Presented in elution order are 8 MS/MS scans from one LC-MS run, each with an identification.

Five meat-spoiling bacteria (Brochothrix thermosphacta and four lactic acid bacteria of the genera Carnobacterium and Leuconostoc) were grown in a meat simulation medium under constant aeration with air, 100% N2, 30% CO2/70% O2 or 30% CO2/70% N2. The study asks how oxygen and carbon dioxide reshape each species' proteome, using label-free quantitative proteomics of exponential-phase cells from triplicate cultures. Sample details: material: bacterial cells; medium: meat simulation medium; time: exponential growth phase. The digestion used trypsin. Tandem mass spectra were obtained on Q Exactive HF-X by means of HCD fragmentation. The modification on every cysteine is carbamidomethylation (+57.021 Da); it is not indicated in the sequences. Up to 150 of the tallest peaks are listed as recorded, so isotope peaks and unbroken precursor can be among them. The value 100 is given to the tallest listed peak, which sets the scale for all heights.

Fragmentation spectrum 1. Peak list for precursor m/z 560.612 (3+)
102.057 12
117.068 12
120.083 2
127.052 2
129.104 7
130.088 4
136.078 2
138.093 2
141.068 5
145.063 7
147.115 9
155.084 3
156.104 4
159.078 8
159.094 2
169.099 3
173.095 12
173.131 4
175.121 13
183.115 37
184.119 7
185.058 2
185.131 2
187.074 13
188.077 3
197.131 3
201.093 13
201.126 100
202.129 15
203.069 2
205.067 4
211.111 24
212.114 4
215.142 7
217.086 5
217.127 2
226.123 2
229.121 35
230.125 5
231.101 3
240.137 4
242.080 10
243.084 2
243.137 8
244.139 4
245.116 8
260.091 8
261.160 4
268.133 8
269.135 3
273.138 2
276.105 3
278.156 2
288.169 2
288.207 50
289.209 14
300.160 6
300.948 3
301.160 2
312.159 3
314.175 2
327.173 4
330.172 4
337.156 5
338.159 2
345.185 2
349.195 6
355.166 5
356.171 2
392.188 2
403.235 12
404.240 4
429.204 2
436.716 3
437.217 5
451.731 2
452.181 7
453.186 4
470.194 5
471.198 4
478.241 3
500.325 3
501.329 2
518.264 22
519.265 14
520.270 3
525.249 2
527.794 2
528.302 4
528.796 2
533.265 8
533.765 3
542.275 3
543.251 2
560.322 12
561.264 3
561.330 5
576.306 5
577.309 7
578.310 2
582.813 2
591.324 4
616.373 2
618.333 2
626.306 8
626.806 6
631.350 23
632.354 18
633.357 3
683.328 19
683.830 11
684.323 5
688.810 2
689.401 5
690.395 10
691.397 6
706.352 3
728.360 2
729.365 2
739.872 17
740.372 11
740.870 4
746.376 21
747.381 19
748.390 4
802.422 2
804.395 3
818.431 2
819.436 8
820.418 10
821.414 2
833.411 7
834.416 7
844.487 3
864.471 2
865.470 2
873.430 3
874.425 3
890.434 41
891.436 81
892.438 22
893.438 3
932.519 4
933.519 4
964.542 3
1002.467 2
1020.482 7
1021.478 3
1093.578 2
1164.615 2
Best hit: AEINWYQAEENRR as its M+1 isotope
ID confidence: 90%
Formula: C72H107N23O24; Explained intensity: 12%; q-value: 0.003
Fragment ions: imm E = 102.057; imm Y = 136.078; imm W = 159.094; a2 = 173.095; y1 = 175.121; b3 = 314.175; y7++ = 451.731; y8++ = 533.265; y8++ isotope = 533.765; y9++ = 626.306; y9++ isotope = 626.806; y10++ = 683.328; y10++ isotope = 683.830; y11++ = 739.872; y11++ isotope = 740.372; y11++ 2nd isotope = 740.870; y12++ = 804.395

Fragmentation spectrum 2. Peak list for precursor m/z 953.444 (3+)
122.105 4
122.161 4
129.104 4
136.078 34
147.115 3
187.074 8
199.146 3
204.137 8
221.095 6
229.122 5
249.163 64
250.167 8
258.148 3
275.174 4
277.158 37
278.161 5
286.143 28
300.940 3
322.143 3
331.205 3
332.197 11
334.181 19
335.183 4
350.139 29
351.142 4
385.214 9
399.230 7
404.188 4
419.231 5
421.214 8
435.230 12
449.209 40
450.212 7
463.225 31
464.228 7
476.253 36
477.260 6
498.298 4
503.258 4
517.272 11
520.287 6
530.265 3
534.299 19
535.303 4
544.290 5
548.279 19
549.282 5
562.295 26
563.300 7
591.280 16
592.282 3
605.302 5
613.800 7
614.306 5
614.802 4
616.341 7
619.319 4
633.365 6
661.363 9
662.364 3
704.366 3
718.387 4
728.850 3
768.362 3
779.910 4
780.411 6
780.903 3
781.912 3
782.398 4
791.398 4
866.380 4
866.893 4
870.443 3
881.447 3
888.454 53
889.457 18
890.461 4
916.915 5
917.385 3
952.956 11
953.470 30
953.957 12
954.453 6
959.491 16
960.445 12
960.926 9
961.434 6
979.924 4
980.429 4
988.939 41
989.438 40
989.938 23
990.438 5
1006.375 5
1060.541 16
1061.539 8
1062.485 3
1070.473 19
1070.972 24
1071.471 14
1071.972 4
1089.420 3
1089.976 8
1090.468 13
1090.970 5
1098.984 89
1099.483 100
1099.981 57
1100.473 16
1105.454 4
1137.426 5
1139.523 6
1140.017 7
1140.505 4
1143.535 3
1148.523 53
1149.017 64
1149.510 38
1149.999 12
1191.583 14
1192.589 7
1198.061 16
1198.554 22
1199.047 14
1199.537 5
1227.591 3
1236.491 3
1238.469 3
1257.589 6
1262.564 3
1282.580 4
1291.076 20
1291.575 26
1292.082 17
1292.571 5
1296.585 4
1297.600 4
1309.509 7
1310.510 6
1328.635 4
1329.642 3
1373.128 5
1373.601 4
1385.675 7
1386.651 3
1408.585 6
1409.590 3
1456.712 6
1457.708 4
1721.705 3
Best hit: IYGEVVGYGSTCDAGHMTAPSIDGSGAGK as its M+1 isotope
ID confidence: 99%
Formula: C120H185N33O44S2; Explained intensity: 80%; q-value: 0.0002
Fragment ions: y1-H2O = 129.104; imm Y = 136.078; y1 = 147.115; GE internal = 187.074; VV internal = 199.146; y2 = 204.137; YG internal = 221.095; EV internal = 229.122; a2 = 249.163; a2 isotope = 250.167; y3-NH3 = 258.148; y3 = 275.174; b2 = 277.158; b2 isotope = 278.161; GEV internal = 286.143; y4 = 332.197; b3 = 334.181; b3 isotope = 335.183; YGE internal = 350.139; YGE internal isotope = 351.142; GEVV internal = 385.214; y5 = 419.231; a4 = 435.230; YGEV internal = 449.209; YGEV internal isotope = 450.212; b4 = 463.225; b4 isotope = 464.228; y6 = 476.253; y6 isotope = 477.260; a5 = 534.299; a5 isotope = 535.303; b5-H2O = 544.290; b5 = 562.295; b5 isotope = 563.300; y7 = 591.280; y7 isotope = 592.282; a6 = 633.365; b6 = 661.363; b6 isotope = 662.364; y8 = 704.366; b7 = 718.387; y16++ = 728.850; y9 = 791.398; y18++ = 866.380; y10-H2O = 870.443; b8 = 881.447; y10 = 888.454; y10 isotope = 889.457; y10 2nd isotope = 890.461; y19++ = 916.915; y11 = 959.491; y21-H2O++ = 979.924; y21-H2O++ isotope = 980.429; y21++ = 988.939; y21++ isotope = 989.438; y21++ 2nd isotope = 989.938; y21++ 3rd isotope = 990.438; y12 = 1060.541; y12 isotope = 1061.539; y22++ = 1070.473; y22++ isotope = 1070.972; y22++ 2nd isotope = 1071.471; y22++ 3rd isotope = 1071.972; y23-H2O++ = 1089.976; y23-NH3++ = 1090.468; y23-NH3++ isotope = 1090.970; y23++ = 1098.984; y23++ isotope = 1099.483; y23++ 2nd isotope = 1099.981; y24-H2O++ = 1139.523; y24-H2O++ isotope = 1140.017; y24++ = 1148.523; y24++ isotope = 1149.017; y24++ 2nd isotope = 1149.510; y13 = 1191.583; y13 isotope = 1192.589; y25++ = 1198.061; y25++ isotope = 1198.554; y25++ 2nd isotope = 1199.047; y26++ = 1262.564; y27++ = 1291.076; y27++ isotope = 1291.575; y27++ 2nd isotope = 1292.082; y14 = 1328.635; y14 isotope = 1329.642; y15 = 1385.675; y16 = 1456.712; y16 isotope = 1457.708

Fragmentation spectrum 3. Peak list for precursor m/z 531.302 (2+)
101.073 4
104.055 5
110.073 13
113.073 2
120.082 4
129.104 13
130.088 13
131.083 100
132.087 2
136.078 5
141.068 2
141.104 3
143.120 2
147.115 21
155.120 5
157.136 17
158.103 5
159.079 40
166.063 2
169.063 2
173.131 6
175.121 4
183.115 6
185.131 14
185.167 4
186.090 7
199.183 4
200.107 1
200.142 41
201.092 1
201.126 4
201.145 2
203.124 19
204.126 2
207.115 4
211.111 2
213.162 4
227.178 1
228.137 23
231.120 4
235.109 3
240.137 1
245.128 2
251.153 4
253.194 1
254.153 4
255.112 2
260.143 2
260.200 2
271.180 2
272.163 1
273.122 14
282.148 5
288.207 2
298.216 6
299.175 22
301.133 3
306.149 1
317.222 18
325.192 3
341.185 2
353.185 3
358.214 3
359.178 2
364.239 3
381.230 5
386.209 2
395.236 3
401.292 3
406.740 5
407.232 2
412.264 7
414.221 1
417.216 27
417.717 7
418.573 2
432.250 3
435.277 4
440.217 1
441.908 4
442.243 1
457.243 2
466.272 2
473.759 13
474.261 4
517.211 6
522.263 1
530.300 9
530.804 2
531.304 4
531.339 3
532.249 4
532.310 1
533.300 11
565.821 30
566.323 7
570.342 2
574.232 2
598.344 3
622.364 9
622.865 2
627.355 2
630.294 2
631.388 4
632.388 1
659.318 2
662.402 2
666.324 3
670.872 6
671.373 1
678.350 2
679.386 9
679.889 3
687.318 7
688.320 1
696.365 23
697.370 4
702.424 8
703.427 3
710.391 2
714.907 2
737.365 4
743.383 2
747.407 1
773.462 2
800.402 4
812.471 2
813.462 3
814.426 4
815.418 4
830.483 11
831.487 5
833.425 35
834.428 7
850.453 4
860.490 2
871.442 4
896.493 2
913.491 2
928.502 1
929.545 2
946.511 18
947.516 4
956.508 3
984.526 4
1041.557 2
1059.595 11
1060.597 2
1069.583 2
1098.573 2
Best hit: MVQATELLR as its M+1 isotope
ID confidence: 90%
Formula: C45H81N13O14S; Explained intensity: 11%; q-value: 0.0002
Fragment ions: imm Q = 101.073; imm M = 104.055; y1 = 175.121; a2 = 203.124; a2 isotope = 204.126; b2 = 231.120; y2-NH3 = 271.180; y2 = 288.207; b3 = 359.178; y3 = 401.292; y7-H2O++ = 406.740; y7-NH3++ = 407.232; precursor++ = 530.804; precursor++ isotope = 531.304; y5 = 631.388; y5 isotope = 632.388; y6 = 702.424; y6 isotope = 703.427; y7-H2O = 812.471; y7-NH3 = 813.462; y7 = 830.483; y7 isotope = 831.487; y8 = 929.545; precursor = 1060.597

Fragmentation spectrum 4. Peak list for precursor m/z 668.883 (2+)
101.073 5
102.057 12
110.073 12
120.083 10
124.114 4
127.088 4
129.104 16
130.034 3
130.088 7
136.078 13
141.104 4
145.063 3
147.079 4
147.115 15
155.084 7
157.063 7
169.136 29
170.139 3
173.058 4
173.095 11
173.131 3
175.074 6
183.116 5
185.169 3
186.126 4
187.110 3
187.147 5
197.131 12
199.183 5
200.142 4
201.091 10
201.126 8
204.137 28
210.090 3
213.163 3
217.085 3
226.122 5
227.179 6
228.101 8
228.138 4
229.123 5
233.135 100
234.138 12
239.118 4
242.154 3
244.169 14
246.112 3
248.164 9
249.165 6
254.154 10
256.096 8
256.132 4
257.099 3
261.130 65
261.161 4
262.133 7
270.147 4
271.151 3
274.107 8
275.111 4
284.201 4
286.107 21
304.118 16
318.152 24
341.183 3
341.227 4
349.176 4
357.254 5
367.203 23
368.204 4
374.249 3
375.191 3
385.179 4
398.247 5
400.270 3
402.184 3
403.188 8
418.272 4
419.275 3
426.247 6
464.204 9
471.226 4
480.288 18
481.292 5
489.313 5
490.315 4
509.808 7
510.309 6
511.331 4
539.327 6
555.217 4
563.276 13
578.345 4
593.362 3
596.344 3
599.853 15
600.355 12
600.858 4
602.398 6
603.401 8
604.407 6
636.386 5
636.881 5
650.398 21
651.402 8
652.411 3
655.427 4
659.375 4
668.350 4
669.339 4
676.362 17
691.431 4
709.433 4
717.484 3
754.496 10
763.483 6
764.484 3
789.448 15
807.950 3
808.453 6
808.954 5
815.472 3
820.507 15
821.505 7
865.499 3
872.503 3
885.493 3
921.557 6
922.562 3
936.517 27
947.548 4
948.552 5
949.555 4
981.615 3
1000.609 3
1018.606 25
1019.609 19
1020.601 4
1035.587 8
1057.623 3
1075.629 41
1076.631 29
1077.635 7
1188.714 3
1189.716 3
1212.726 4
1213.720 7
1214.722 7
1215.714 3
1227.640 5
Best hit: M(+15.99)LGPTGIGILYGK as its M+1 isotope
ID confidence: 99%
Formula: C61H102N14O17S; Explained intensity: 49%; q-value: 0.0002
Fragment ions: GP-CO internal = 127.088; y1-H2O = 129.104; y1-NH3 = 130.088; imm Y = 136.078; y1 = 147.115; GP internal = 155.084; y2-H2O = 186.126; y2-NH3 = 187.110; b2-CH4SO = 197.131; IL-CO internal = 199.183; y2 = 204.137; IL internal = 227.179; GIG internal = 228.138; a2 = 233.135; a2 isotope = 234.138; b3-CH4SO = 254.154; GPT internal = 256.132; b2 = 261.130; b2 isotope = 262.133; IGI internal = 284.201; b3 = 318.152; y3 = 367.203; y3 isotope = 368.204; y4 = 480.288; y4 isotope = 481.292; y10++ = 509.808; y10++ isotope = 510.309; PTGIGI internal = 539.327; y6 = 650.398; y6 isotope = 651.402; y6 2nd isotope = 652.411; precursor-H2O++ = 659.375; y7 = 763.483; y7 isotope = 764.484; y8 = 820.507; y8 isotope = 821.505; y9 = 921.557; y9 isotope = 922.562; y10 = 1018.606; y10 isotope = 1019.609; y11-H2O = 1057.623; y11 = 1075.629; y11 isotope = 1076.631; y11 2nd isotope = 1077.635; y12 = 1188.714; y12 isotope = 1189.716

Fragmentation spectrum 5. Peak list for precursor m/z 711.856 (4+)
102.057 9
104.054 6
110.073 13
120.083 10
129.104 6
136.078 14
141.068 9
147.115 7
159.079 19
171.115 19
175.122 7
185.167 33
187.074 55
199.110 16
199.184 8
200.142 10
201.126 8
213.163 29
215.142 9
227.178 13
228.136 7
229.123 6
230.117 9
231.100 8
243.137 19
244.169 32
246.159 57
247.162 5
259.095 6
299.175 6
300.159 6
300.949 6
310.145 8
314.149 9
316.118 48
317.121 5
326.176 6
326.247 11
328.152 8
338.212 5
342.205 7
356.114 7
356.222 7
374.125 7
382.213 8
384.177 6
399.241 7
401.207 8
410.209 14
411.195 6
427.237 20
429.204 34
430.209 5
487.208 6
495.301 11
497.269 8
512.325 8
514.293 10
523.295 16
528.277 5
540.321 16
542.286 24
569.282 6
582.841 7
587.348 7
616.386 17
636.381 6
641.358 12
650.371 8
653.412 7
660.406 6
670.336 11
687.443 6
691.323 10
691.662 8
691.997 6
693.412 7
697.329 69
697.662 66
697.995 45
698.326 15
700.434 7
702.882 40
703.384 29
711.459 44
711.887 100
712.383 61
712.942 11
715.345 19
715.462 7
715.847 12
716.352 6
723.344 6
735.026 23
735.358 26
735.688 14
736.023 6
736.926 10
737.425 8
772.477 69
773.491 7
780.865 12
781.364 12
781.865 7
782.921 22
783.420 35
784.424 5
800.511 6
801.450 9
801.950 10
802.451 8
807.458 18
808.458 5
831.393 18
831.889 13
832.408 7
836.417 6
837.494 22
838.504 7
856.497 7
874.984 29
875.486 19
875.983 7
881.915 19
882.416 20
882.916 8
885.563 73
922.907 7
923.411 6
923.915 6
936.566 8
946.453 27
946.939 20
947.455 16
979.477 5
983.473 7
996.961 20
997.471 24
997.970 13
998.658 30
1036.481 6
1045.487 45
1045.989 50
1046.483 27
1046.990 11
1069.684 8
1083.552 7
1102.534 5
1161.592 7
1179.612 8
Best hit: GEELLVLPTETTMGSMAHYITHADAR as its M+1 isotope
ID confidence: 99%
Formula: C122H195N33O41S2; Explained intensity: 44%; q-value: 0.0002
Fragment ions: imm E = 102.057; imm M = 104.054; imm H = 110.073; imm Y = 136.078; a2 = 159.079; y1 = 175.122; b2 = 187.074; y2 = 246.159; y2 isotope = 247.162; PTE-H2O internal = 310.145; b3 = 316.118; b3 isotope = 317.121; LLV internal = 326.247; PTE internal = 328.152; ELL-H2O internal = 338.212; ELL internal = 356.222; a4 = 401.207; b4-H2O = 411.195; b4 = 429.204; b4 isotope = 430.209; a5 = 514.293; b5 = 542.286; y5 = 569.282; b6 = 641.358; y6 = 670.336; y19+++ = 697.329; y19+++ isotope = 697.662; y19+++ 2nd isotope = 697.995; y19+++ 3rd isotope = 698.326; y13++ = 715.345; y13++ isotope = 715.847; y13++ 2nd isotope = 716.352; y20+++ = 735.026; y20+++ isotope = 735.358; y20+++ 2nd isotope = 735.688; y20+++ 3rd isotope = 736.023; y14++ = 780.865; y14++ isotope = 781.364; y14++ 2nd isotope = 781.865; y7 = 783.420; y7 isotope = 784.424; y15++ = 831.393; y15++ isotope = 831.889; y16++ = 881.915; y16++ isotope = 882.416; y16++ 2nd isotope = 882.916; y18++ = 996.961; y18++ isotope = 997.471; y18++ 2nd isotope = 997.970; y19-H2O++ = 1036.481; y19++ = 1045.487; y19++ isotope = 1045.989; y19++ 2nd isotope = 1046.483; y19++ 3rd isotope = 1046.990; y9 = 1083.552

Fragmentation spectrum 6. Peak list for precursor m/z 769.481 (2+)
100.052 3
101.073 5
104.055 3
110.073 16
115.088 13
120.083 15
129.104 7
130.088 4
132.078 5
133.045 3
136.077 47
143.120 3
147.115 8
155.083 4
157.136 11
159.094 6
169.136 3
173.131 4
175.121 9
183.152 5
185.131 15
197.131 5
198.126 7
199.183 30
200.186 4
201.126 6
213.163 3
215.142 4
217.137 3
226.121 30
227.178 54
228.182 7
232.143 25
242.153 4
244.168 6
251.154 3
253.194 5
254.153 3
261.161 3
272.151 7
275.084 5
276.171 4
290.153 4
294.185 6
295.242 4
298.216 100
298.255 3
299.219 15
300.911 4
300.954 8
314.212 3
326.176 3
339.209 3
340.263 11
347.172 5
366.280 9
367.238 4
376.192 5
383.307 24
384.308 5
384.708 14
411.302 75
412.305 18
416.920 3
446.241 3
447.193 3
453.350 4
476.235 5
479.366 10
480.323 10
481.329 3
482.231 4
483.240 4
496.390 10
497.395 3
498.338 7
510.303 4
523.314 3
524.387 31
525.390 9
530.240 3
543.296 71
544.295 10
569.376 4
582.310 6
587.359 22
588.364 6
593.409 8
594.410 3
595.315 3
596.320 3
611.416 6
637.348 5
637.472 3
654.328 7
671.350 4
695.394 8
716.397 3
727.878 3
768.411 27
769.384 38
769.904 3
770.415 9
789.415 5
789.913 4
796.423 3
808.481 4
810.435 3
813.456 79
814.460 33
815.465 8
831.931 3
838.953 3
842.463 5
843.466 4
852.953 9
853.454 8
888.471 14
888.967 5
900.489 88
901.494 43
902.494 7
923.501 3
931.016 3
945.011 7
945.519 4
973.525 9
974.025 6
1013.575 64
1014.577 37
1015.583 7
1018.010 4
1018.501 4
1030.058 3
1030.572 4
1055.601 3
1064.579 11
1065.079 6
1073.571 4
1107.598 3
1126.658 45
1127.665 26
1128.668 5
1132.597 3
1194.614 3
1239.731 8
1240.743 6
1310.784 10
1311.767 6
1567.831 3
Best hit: ILAILLSPEPLTTR as its M+1 isotope
ID confidence: 99%
Formula: C71H125N17O20; Explained intensity: 55%; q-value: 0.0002
Fragment ions: LA-CO internal = 157.136; LS-CO internal = 173.131; y1 = 175.121; LA internal = 185.131; LT-H2O internal = 197.131; a2 = 199.183; a2 isotope = 200.186; LS internal = 201.126; LT internal = 215.142; b2 = 227.178; b2 isotope = 228.182; y2 = 276.171; b3 = 298.216; b3 isotope = 299.219; LLS internal = 314.212; ILL internal = 340.263; a4 = 383.307; a4 isotope = 384.308; b4 = 411.302; b4 isotope = 412.305; a5 = 496.390; a5 isotope = 497.395; b5 = 524.387; b5 isotope = 525.390; y5 = 587.359; y5 isotope = 588.364; b6 = 637.472; y6 = 716.397; y7-NH3 = 796.423; y7 = 813.456; y7 isotope = 814.460; y7 2nd isotope = 815.465; y8 = 900.489; y8 isotope = 901.494; y8 2nd isotope = 902.494; y9 = 1013.575; y9 isotope = 1014.577; y9 2nd isotope = 1015.583; y10 = 1126.658; y10 isotope = 1127.665; y10 2nd isotope = 1128.668; y12 = 1310.784

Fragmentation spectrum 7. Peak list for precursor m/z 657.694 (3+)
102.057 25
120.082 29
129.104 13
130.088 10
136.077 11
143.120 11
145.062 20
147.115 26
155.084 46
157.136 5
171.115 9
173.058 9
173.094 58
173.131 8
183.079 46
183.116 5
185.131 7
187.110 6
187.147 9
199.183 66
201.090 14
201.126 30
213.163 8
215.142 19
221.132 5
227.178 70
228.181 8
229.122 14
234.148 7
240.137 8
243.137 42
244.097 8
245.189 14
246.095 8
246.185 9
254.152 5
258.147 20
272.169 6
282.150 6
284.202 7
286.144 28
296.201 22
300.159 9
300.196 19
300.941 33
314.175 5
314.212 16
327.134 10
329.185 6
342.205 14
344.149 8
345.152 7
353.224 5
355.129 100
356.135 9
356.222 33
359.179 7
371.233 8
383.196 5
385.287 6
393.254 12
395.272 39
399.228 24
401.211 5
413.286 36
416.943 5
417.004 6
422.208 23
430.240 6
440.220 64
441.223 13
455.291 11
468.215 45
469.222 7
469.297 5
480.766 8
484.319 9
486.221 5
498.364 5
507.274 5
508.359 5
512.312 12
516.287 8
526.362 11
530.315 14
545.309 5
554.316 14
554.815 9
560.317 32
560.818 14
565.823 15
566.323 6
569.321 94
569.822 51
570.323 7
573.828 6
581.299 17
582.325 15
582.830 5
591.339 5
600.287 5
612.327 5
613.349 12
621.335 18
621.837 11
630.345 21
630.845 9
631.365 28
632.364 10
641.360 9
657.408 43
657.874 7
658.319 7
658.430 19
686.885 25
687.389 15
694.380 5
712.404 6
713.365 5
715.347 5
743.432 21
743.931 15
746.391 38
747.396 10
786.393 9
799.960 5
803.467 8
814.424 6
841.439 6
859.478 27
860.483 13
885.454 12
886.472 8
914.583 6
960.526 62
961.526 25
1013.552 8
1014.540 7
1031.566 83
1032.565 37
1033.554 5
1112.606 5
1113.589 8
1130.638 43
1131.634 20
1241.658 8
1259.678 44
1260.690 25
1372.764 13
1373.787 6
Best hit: EAN(+0.98)GILIEVATLDTHFVK
ID confidence: 98%
Formula: C89H143N21O29; Explained intensity: 62%; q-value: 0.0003
Fragment ions: a1 = 102.057; imm F = 120.082; y1-H2O = 129.104; y1-NH3 = 130.088; GI-CO internal = 143.120; N(+0.98)G-CO internal = 145.062; y1 = 147.115; GI internal = 171.115; N(+0.98)G internal = 173.058; a2 = 173.094; b2-H2O = 183.079; TL-CO internal = 187.147; IL-CO internal = 199.183; b2 = 201.090; EV-CO internal = 201.126; TL internal = 215.142; IL internal = 227.178; IL internal isotope = 228.181; EV internal = 229.122; IE internal = 243.137; AN(+0.98)G internal = 244.097; y2 = 246.185; EVA-H2O internal = 282.150; GIL internal = 284.202; N(+0.98)GI internal = 286.144; EVA internal = 300.159; IEV internal = 342.205; b4-H2O = 355.129; b4-H2O isotope = 356.135; LIE internal = 356.222; y3 = 393.254; N(+0.98)GIL internal = 399.228; EVAT internal = 401.211; y7++ = 430.240; LIEV internal = 455.291; b5-H2O = 468.215; b5-H2O isotope = 469.222; y8++ = 480.766; b5 = 486.221; y9++ = 516.287; y4 = 530.315; y10++ = 565.823; y10++ isotope = 566.323; b6-H2O = 581.299; y5-H2O = 613.349; y11-H2O++ = 621.335; y11-H2O++ isotope = 621.837; y11++ = 630.345; y11++ isotope = 630.845; y5 = 631.365; y5 isotope = 632.364; y12++ = 686.885; y12++ isotope = 687.389; b7-H2O = 694.380; b7 = 712.404; y13++ = 743.432; y13++ isotope = 743.931; y6 = 746.391; y6 isotope = 747.396; b8 = 841.439; y7 = 859.478; y7 isotope = 860.483; y8 = 960.526; y8 isotope = 961.526; y9-H2O = 1013.552; y9-NH3 = 1014.540; y9 = 1031.566; y9 isotope = 1032.565; b11 = 1112.606; y10 = 1130.638; y10 isotope = 1131.634; y11-H2O = 1241.658; y11 = 1259.678; y11 isotope = 1260.690; y12 = 1372.764

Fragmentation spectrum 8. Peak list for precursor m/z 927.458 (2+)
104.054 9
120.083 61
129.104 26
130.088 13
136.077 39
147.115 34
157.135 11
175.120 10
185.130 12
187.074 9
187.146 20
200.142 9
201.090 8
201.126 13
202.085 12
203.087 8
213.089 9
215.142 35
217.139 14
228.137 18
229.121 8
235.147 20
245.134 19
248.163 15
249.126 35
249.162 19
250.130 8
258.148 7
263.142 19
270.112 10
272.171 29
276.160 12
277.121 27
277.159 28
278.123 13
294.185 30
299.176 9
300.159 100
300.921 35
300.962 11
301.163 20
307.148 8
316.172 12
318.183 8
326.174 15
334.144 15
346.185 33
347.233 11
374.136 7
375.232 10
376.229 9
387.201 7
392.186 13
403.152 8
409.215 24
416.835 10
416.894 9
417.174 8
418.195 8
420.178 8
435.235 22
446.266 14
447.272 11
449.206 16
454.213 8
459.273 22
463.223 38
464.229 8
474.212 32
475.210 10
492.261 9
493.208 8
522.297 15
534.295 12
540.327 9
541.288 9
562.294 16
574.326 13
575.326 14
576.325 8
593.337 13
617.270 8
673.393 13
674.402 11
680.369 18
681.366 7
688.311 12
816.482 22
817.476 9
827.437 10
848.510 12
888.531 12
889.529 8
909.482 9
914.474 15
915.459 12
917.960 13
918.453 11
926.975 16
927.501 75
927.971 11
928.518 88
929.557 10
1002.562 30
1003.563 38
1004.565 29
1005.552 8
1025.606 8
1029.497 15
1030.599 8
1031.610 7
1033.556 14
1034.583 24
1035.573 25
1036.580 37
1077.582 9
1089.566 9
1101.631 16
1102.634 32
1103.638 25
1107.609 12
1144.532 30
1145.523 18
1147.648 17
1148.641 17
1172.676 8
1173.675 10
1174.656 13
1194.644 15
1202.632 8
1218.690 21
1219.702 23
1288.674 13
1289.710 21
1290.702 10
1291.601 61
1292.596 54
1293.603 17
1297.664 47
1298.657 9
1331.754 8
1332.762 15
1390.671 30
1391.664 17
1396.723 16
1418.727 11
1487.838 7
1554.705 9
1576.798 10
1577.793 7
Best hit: ADIYVFDDSFSALDFK as its M+1 isotope
ID confidence: 90%
Formula: C87H121N17O28; Explained intensity: 29%; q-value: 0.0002
Fragment ions: imm F = 120.083; y1-H2O = 129.104; y1-NH3 = 130.088; imm Y = 136.077; y1 = 147.115; b2 = 187.074; y2-NH3 = 277.159; y2 = 294.185; b3 = 300.159; b3 isotope = 301.163; IYV internal = 376.229; y3-NH3 = 392.186; y3 = 409.215; b4 = 463.223; b4 isotope = 464.229; y4 = 522.297; b5 = 562.294; y5-H2O = 575.326; y5-H2O isotope = 576.325; y5 = 593.337; y6 = 680.369; y7 = 827.437; y8 = 914.474; y9 = 1029.497; y10 = 1144.532; y11 = 1291.601; y11 isotope = 1292.596; y11 2nd isotope = 1293.603; y12 = 1390.671; y12 isotope = 1391.664